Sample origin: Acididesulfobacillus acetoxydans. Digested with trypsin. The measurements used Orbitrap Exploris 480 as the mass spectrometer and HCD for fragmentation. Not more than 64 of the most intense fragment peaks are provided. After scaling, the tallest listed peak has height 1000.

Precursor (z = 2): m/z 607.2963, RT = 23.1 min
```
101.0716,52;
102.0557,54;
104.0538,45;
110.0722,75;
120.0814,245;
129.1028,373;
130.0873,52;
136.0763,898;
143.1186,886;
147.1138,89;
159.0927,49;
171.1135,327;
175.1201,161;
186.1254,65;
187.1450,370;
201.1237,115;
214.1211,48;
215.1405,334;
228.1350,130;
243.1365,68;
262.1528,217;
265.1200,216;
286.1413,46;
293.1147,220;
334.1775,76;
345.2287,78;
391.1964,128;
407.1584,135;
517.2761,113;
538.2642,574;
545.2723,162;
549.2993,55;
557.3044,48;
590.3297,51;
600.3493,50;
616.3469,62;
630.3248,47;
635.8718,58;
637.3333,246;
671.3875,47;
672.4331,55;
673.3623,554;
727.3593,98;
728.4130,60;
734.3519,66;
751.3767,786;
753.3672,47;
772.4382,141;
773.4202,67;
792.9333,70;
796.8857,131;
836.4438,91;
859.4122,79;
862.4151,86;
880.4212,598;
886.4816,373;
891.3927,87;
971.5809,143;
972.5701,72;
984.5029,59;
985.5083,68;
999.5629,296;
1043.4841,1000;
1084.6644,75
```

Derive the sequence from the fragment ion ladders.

The precursor ion at m/z 607.2963 carries charge 2+, so its neutral mass is 1212.578 Da.

y fragments, read from the C-terminus, starting with one water and one proton (19.018):
y1 175.1201: +156.1023 = R
y2 262.1528: +87.0327 = S
y3 391.1964: +129.0436 = E
y4 538.2642: +147.0678 = F
y5 637.3333: +99.0691 = V
y6 751.3767: +114.0434 = N
y7 880.4212: +129.0445 = E
y8 1043.4841: +163.0629 = Y
Between the last y ion and the whole peptide (MH+): 170.10 = tentatively A + V, or G + L/I, order unknown

The b ions, taken from the N-terminus, build up from a proton (1.007):
b2 171.1135: +170.1062 = tentatively A + V, or G + L/I, order unknown
b3 334.1775: +163.0640 = Y

Sequence with mass gaps: {170.1062}YENVFESR.

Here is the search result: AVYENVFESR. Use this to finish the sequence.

170.1062 = AV (calculated 170.106)
Calculated mass 1212.578 Da; observed 1212.578 Da.

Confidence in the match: firm, 99%
Interpreted peaks: Imm-E 102.0557, Imm-F 120.0814, Imm-Y 136.0763, a2 143.1186, b2 171.1135, y1 175.1201, int(NV-CO) 186.1254, int(NV) 214.1211, y2 262.1528, int(YE-CO) 265.1200, int(YE) 293.1147, b3 334.1775, y3 391.1964, int(YEN) 407.1584, y4 538.2642, y5 637.3333, y6-NH3 734.3519, y6 751.3767, y7-H2O 862.4151, y7 880.4212, y8 1043.4841
Another precursor seems to contribute: TIINVGVGDAVR, charge 2, m/z 607.35; its peaks: b2 215.1405, y3 345.2287, y5 517.2761, y6 616.3469, y7 673.3623, y8 772.4382, y9 886.4816, y10 999.5629